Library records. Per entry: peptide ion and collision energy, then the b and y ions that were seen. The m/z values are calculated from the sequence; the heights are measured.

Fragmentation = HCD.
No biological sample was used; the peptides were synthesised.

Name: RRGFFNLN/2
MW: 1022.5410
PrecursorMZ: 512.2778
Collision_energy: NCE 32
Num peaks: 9
133.061 400 y(1)
246.145 210 y(2)
313.210 80 b(2)
332.688 90 b(5)(2+)
360.188 90 y(3)
389.709 999 b(6)(2+)
446.251 539 b(7)(2+)
778.411 200 b(6)
867.447 90 y(7)

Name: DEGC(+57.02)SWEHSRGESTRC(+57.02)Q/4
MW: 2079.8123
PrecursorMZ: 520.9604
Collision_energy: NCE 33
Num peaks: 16
147.076 705 y(1)
245.077 353 b(2)
302.098 29 b(3)
406.520 88 y(10)(3+)
449.534 59 y(11)(3+)
511.560 147 y(12)(3+)
540.571 558 y(13)(3+)
540.746 294 y(9)(2+)
564.256 29 y(4)
593.914 235 y(14)(3+)
609.276 705 y(10)(2+)
612.922 911 y(15)(3+)
673.797 735 y(11)(2+)
766.837 441 y(12)(2+)
810.353 999 y(13)(2+)
837.352 59 y(7)

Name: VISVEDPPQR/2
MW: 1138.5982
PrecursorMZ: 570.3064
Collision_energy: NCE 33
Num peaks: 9
175.119 140 y(1)
213.160 130 b(2)
300.192 40 b(3)
497.283 999 y(4)
612.310 60 y(5)
741.353 100 y(6)
840.421 50 y(7)
927.453 400 y(8)
1040.537 20 y(9)

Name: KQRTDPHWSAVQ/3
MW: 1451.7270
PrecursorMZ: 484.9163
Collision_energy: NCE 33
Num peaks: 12
147.076 999 y(1)
159.095 70 immonium W
246.145 60 y(2)
315.172 40 b(5)(2+)
432.228 160 b(7)(2+)
525.267 180 b(8)(2+)
568.783 250 b(9)(2+)
590.293 100 y(5)
604.302 589 b(10)(2+)
629.337 529 b(5)
653.836 200 b(11)(2+)
863.448 50 b(7)

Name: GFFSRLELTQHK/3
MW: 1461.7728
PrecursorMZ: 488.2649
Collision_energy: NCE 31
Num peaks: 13
147.113 30 y(1)
205.097 100 b(2)
284.172 80 y(2)
313.685 10 y(5)(2+)
412.230 10 y(3)
512.799 20 y(8)(2+)
513.278 50 y(4)
556.315 280 y(9)(2+)
595.299 10 b(5)
626.362 40 y(5)
629.849 999 y(10)(2+)
755.405 10 y(6)
837.425 20 b(7)

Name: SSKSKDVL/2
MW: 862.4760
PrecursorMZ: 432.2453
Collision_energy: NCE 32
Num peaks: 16
132.102 999 y(1)
175.071 340 b(2)
231.170 160 y(2)
303.166 160 b(3)
317.164 460 b(6)(2+)
345.213 180 y(6)(2+)
366.698 460 b(7)(2+)
388.729 300 y(7)(2+)
390.198 100 b(4)
474.292 90 y(4)
518.293 200 b(5)
561.324 579 y(5)
633.320 589 b(6)
689.419 430 y(6)
732.389 300 b(7)
776.451 120 y(7)

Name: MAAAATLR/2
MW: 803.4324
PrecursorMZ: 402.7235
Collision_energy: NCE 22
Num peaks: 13
175.119 20 y(1)
203.085 420 b(2)
274.122 200 b(3)
288.203 10 y(2)
301.685 40 y(6)(2+)
337.203 10 y(7)(2+)
345.159 50 b(4)
389.251 80 y(3)
416.196 10 b(5)
460.288 250 y(4)
531.325 320 y(5)
602.362 999 y(6)
673.399 500 y(7)

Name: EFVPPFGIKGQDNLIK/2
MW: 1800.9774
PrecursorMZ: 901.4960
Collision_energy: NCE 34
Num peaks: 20
147.113 150 y(1)
260.197 130 y(2)
277.118 430 b(2)
373.281 20 y(3)
376.187 40 b(3)
473.239 10 b(4)
487.324 80 y(4)
602.351 20 y(5)
616.854 50 y(11)(2+)
665.380 210 y(12)(2+)
713.906 999 y(13)(2+)
730.409 20 y(6)
763.440 20 y(14)(2+)
787.431 150 y(7)
915.526 140 y(8)
1028.610 20 y(9)
1085.631 100 y(10)
1232.700 70 y(11)
1329.753 160 y(12)
1426.805 300 y(13)

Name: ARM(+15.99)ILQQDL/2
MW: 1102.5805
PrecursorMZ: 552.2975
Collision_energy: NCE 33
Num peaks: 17
132.102 330 y(1)
228.146 40 b(2)
244.636 40 b(4)(2+)
247.129 370 y(2)
301.178 60 b(5)(2+)
365.207 110 b(6)(2+)
375.187 200 y(3)
429.237 60 b(7)(2+)
486.750 40 b(8)(2+)
488.265 549 b(4)
503.246 30 y(4)
601.349 999 b(5)
616.330 30 y(5)
729.414 809 y(6)
857.466 250 b(7)
876.450 20 y(7)
972.493 180 b(8)